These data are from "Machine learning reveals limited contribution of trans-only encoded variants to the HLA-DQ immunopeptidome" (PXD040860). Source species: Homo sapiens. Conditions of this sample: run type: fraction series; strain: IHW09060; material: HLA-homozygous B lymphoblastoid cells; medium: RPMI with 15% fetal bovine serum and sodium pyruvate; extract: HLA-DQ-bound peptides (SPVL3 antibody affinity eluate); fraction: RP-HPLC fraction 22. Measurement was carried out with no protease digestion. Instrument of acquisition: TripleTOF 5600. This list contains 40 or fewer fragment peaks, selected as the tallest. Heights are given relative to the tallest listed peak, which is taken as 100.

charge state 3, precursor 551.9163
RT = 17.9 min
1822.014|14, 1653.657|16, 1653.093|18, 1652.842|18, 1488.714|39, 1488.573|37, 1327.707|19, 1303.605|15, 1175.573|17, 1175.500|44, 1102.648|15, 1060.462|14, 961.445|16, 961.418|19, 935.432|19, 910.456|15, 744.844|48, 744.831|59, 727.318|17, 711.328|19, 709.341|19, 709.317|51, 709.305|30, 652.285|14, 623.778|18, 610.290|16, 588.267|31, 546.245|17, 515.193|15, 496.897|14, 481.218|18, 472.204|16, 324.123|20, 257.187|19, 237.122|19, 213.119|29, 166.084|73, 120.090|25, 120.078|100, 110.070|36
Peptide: SKHDAATCFVDAGNAF, probability 99%
Modifications: none | Calculated monoisotopic mass: 1652.7253 Da | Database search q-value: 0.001 | Protein: Alpha-soluble NSF attachment protein (NAPA, P54920) | Residues whose order the peaks leave open: S1-A6, C8-F9
Peak annotations:
1822.014|14 "none", 1653.657|16 "none", 1653.093|18 "none", 1652.842|18 "none", 1488.714|39 "none", 1488.573|37 "none", 1327.707|19 "none", 1303.605|15 "b13", 1175.573|17 "none", 1175.500|44 "b11", 1102.648|15 "none", 1060.462|14 "b10", 961.445|16 "none", 961.418|19 "b9", 935.432|19 "none", 910.456|15 "none", 744.844|48 "none", 744.831|59 "b15^2", 727.318|17 "none", 711.328|19 "b7", 709.341|19 "none", 709.317|51 "b14^2", 709.305|30 "none", 652.285|14 "b13^2", 623.778|18 "b12^2", 610.290|16 "b6", 588.267|31 "b11^2", 546.245|17 "parent-NH3^3", 515.193|15 "none", 496.897|14 "none", 481.218|18 "b9^2", 472.204|16 "b9-H2O^2", 324.123|20 "internal HDA", 257.187|19 "none", 237.122|19 "y2", 213.119|29 "none", 166.084|73 "y1", 120.090|25 "none", 120.078|100 "imm(F)", 110.070|36 "imm(H)"